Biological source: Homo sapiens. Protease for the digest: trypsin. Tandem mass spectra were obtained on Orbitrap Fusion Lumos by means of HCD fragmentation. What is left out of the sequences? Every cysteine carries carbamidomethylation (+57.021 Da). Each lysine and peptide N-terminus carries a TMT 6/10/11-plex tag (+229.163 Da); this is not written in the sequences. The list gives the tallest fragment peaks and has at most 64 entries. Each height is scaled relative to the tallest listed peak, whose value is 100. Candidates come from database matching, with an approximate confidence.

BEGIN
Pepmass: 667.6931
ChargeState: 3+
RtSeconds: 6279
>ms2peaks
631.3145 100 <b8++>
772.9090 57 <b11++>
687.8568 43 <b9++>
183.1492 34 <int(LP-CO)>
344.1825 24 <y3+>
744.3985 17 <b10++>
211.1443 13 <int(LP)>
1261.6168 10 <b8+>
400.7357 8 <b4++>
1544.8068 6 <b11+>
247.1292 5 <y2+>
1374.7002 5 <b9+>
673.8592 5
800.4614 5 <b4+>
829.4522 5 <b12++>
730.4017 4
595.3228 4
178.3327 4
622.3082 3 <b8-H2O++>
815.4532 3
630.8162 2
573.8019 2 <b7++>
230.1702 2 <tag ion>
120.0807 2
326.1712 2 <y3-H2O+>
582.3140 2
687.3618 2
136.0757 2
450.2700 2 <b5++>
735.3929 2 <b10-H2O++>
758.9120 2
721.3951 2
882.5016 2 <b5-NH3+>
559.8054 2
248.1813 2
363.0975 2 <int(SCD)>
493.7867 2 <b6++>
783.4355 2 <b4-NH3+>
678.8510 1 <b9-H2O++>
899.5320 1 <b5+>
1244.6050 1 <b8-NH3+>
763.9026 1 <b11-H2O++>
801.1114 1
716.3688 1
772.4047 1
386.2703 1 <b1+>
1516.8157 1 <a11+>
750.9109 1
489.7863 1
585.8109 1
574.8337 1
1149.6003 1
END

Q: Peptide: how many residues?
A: 15 residues.

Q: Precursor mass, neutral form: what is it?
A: It comes to 2000.057 Da, via (m/z − 1.00728) × 3.

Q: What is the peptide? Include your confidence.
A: RLWDVSCDLLGLPID, high

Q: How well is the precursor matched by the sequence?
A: The error is -1.5 ppm, given a calculated m/z of 667.6941.